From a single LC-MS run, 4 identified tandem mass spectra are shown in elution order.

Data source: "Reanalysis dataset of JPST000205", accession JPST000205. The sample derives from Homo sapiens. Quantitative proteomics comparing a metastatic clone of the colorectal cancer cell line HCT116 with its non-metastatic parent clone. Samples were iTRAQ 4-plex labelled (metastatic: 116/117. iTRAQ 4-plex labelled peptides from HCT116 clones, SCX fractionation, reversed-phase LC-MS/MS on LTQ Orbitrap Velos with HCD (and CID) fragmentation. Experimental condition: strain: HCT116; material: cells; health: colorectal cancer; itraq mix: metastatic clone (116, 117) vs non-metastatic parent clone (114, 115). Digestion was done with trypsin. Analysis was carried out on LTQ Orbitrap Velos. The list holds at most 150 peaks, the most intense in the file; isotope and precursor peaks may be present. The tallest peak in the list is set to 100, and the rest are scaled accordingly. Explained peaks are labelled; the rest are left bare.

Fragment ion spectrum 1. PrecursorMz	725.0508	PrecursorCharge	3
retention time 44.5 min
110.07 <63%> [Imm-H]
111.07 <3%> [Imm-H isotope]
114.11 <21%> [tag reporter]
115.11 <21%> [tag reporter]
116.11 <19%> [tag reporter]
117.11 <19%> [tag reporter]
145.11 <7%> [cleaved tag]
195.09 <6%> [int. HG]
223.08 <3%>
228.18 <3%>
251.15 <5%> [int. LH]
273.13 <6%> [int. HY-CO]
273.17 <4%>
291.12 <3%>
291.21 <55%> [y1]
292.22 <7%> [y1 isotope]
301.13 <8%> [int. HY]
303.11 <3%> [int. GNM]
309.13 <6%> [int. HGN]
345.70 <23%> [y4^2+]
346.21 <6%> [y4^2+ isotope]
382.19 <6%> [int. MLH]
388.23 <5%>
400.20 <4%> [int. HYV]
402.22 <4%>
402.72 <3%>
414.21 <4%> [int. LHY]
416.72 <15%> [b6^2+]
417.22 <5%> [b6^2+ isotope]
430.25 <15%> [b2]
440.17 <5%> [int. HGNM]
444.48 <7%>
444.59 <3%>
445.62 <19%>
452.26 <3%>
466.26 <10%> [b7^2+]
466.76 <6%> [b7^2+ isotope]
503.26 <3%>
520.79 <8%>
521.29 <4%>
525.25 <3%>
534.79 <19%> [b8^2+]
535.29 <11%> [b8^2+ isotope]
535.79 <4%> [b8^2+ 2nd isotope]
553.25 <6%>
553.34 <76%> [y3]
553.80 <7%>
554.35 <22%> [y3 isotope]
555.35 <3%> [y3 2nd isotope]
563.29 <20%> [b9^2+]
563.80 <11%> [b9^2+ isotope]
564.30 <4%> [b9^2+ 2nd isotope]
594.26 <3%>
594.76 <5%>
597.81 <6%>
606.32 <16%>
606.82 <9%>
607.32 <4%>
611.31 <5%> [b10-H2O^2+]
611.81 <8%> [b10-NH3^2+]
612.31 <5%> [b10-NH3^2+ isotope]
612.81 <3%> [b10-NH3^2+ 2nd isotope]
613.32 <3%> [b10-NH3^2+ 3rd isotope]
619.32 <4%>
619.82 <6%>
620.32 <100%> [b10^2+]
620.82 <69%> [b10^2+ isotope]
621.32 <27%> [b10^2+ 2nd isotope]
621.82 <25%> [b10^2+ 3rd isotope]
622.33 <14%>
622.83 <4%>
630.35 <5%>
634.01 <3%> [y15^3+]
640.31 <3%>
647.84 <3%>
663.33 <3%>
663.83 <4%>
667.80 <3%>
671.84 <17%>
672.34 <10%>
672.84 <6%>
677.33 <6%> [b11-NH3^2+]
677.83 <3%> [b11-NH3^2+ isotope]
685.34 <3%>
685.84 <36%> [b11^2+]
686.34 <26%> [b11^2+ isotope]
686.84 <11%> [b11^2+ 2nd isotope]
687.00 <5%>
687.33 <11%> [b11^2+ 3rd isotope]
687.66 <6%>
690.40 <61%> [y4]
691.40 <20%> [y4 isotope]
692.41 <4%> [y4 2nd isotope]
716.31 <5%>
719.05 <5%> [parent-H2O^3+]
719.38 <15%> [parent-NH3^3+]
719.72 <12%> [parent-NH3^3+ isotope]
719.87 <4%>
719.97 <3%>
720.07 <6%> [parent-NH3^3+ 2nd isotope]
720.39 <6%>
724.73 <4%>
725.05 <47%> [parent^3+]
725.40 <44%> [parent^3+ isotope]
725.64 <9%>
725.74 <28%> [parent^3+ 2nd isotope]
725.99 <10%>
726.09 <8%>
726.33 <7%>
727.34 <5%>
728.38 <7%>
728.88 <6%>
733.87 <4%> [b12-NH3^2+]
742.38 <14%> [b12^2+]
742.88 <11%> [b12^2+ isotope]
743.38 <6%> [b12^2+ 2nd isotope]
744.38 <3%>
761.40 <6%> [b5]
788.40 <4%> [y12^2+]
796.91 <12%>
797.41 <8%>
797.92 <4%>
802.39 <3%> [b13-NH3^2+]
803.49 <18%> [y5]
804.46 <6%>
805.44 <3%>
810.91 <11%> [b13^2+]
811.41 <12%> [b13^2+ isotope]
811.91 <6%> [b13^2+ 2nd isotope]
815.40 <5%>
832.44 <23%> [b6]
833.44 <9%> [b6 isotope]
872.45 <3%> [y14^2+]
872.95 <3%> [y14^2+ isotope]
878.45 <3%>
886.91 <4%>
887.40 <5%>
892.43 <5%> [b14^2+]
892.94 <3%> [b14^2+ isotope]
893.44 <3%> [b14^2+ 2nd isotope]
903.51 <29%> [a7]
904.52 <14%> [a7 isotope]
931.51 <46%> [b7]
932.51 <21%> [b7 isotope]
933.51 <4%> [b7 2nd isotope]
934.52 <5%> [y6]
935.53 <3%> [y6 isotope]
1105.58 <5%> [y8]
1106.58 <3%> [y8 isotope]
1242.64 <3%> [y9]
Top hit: [iTRAQ4plex]-ERPAYAVHGNMLHYVK[iTRAQ4plex]
ID confidence: 0.99
Next best: none found
Bonds covered: 14 of 15
Measured neutral mass: 2172.131 Da

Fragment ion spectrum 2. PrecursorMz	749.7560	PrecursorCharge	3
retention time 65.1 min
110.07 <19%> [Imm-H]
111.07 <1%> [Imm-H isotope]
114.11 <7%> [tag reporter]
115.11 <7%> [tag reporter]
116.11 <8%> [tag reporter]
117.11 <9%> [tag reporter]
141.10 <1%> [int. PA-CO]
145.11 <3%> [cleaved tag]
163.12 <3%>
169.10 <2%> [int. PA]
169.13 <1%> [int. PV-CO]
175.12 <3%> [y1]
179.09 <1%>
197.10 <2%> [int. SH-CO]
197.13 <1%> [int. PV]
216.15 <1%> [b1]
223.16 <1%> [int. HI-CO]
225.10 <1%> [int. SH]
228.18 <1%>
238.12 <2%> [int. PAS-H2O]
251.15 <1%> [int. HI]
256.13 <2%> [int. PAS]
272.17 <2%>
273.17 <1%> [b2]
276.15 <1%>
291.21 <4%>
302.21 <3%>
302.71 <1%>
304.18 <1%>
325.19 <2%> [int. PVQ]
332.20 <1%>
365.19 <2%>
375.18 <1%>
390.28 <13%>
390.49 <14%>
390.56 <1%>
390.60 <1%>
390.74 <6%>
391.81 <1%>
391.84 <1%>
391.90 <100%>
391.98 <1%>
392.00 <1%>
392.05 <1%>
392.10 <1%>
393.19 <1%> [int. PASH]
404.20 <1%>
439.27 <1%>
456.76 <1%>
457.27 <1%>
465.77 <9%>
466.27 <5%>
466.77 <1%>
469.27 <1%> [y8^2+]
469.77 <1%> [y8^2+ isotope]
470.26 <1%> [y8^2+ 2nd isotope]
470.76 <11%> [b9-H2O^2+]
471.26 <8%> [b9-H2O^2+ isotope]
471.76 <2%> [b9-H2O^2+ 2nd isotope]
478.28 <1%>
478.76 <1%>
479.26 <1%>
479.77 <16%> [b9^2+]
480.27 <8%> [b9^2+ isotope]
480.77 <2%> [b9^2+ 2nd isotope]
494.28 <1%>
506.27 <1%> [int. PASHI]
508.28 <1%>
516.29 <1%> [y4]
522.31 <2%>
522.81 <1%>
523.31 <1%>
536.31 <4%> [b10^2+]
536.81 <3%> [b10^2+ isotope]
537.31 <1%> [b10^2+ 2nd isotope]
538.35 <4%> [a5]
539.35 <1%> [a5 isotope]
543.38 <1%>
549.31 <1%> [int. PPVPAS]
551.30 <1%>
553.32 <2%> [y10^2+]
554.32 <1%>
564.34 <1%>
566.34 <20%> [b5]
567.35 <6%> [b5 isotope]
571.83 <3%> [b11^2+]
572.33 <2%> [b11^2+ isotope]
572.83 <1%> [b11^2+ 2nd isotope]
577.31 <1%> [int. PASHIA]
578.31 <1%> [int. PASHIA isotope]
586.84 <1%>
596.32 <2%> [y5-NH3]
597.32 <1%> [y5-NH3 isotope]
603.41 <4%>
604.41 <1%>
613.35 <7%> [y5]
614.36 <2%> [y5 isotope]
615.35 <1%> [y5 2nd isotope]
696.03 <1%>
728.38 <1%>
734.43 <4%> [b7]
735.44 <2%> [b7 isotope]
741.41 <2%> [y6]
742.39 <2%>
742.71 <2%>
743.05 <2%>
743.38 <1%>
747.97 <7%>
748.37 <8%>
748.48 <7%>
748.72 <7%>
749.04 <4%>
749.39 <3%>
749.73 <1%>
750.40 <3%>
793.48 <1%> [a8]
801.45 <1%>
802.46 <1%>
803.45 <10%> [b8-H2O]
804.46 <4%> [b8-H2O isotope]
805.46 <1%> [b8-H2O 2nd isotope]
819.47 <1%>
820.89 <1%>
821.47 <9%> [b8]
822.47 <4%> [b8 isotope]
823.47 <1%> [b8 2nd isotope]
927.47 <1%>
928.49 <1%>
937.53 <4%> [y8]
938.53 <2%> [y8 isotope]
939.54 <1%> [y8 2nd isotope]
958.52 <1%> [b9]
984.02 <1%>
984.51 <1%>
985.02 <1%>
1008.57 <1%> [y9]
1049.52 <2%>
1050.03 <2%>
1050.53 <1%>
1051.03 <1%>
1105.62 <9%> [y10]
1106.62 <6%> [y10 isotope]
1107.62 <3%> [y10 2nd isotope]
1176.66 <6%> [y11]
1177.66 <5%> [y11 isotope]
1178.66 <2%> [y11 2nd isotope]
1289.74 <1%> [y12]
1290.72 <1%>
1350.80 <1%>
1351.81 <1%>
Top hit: [iTRAQ4plex]-AGPPVPASHIAPAPVQPPMIR
ID confidence: 0.99
Next best: none found
Bonds covered: 14 of 20
Measured neutral mass: 2246.246 Da

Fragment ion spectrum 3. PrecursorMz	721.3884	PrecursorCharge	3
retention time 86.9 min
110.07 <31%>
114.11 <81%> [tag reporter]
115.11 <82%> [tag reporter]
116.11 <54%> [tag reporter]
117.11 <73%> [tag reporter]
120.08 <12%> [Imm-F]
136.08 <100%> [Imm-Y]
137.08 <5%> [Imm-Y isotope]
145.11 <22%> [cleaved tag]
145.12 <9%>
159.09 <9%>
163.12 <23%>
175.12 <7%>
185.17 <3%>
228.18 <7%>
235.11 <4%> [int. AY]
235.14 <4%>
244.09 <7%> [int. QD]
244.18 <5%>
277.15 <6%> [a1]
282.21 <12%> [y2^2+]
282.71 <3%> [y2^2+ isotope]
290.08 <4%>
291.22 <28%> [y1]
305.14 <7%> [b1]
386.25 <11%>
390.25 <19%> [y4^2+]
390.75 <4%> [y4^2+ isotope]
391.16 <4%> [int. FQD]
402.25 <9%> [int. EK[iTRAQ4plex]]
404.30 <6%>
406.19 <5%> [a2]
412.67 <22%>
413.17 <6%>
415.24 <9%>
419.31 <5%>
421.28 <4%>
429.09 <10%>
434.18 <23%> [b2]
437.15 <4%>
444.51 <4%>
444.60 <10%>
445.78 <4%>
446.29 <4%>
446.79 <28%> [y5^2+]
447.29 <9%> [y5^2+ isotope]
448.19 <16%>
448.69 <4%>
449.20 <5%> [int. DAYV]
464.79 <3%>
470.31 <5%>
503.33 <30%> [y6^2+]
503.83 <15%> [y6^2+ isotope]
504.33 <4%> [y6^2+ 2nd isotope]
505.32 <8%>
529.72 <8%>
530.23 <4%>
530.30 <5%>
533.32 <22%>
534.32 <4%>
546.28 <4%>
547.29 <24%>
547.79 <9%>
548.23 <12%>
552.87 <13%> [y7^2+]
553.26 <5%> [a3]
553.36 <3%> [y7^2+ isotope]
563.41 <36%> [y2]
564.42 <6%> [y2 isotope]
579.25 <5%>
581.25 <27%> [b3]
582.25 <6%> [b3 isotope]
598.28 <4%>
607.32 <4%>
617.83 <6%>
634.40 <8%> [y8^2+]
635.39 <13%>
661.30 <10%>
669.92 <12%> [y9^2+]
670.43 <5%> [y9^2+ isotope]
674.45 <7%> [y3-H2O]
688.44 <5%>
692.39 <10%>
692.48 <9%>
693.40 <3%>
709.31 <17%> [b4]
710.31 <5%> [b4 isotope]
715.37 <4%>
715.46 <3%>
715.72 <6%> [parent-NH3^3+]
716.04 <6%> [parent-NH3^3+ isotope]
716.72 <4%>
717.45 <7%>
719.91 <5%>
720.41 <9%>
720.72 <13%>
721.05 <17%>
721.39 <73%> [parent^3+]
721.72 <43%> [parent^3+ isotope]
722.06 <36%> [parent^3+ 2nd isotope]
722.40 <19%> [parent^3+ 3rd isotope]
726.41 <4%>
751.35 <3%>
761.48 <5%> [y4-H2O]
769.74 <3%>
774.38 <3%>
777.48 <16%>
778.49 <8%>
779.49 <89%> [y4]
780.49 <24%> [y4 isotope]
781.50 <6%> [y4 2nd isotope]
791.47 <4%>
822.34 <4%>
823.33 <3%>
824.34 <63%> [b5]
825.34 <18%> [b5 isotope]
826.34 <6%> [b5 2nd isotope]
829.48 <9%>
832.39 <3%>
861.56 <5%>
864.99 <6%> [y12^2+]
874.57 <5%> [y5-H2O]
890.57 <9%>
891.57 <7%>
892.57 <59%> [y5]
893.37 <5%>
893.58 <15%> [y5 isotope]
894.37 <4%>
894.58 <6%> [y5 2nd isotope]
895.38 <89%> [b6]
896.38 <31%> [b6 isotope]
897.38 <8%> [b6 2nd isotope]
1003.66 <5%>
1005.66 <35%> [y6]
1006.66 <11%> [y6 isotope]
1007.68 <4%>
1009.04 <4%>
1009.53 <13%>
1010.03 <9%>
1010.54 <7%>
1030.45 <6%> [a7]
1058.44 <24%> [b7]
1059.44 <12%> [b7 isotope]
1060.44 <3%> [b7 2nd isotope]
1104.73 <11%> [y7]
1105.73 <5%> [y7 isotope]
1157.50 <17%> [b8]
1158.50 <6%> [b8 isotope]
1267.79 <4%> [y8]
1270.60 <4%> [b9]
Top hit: [iTRAQ4plex]-C[Carbamidomethyl]EFQDAYVLLSEK[iTRAQ4plex]K[iTRAQ4plex]
ID confidence: 0.99
Next best: none found
Bonds covered: 12 of 13
Measured neutral mass: 2161.143 Da

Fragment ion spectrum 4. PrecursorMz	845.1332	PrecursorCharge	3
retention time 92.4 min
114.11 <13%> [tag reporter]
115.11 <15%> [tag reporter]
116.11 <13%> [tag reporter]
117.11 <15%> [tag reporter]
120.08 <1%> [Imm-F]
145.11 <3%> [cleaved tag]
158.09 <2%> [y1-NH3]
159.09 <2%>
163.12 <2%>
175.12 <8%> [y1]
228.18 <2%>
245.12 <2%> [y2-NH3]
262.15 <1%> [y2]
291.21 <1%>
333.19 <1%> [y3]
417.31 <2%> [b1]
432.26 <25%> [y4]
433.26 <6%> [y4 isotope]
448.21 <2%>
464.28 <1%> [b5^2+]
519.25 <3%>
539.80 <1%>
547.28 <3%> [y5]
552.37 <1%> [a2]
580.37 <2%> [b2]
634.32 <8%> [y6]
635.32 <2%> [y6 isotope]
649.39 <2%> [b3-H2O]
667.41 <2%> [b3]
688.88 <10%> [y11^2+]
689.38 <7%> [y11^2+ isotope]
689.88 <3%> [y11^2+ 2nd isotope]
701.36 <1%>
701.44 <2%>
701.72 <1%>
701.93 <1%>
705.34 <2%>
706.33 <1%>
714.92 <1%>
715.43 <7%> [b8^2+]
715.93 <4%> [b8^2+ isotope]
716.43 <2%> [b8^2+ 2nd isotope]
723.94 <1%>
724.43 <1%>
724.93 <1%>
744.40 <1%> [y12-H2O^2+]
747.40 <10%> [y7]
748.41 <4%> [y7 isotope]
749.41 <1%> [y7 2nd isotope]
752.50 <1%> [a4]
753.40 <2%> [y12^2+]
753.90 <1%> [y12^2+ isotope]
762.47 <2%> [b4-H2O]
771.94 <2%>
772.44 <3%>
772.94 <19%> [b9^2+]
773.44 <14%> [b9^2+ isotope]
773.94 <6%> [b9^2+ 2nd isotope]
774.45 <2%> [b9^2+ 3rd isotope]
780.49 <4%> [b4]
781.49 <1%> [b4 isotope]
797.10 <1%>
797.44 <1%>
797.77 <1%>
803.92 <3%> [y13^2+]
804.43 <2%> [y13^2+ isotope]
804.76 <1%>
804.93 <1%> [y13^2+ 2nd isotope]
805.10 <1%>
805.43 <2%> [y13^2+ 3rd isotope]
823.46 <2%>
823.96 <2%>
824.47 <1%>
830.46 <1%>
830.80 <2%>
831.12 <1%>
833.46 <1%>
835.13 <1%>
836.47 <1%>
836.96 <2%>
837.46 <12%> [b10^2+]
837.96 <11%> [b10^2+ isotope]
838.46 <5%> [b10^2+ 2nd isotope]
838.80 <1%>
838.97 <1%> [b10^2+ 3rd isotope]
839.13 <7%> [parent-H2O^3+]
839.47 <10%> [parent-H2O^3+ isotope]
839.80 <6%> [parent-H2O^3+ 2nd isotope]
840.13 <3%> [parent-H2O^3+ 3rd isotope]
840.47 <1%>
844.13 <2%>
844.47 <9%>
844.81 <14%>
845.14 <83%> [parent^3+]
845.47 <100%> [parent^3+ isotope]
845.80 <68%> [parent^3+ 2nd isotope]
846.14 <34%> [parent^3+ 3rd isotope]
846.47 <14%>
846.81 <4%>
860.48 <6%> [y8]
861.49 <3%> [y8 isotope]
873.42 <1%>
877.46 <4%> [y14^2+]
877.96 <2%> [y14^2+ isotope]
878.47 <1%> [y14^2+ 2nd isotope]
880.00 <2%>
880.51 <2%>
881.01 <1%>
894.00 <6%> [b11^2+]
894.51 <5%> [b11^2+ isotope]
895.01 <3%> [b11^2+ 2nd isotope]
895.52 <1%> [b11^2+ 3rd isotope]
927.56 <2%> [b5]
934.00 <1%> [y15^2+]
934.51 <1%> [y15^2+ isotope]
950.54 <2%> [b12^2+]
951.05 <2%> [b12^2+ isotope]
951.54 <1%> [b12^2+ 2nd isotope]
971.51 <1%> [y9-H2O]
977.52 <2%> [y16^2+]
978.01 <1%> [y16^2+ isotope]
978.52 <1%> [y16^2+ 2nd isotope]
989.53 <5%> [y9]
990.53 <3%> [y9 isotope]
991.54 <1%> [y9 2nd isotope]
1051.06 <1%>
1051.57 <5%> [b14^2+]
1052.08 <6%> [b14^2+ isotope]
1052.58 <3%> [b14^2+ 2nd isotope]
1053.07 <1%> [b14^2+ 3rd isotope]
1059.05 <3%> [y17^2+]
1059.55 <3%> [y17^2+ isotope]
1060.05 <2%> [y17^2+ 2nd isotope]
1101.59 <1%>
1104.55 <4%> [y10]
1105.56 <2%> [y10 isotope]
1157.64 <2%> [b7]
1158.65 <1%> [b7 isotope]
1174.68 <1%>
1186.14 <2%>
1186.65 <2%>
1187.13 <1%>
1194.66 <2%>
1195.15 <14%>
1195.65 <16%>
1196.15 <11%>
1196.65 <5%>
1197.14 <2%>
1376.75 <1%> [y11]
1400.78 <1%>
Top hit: [iTRAQ4plex]-K[iTRAQ4plex]YSIFTEK[iTRAQ4plex]DEILSDVASR
ID confidence: 0.99
Next best: none found
Bonds covered: 17 of 17
Measured neutral mass: 2532.378 Da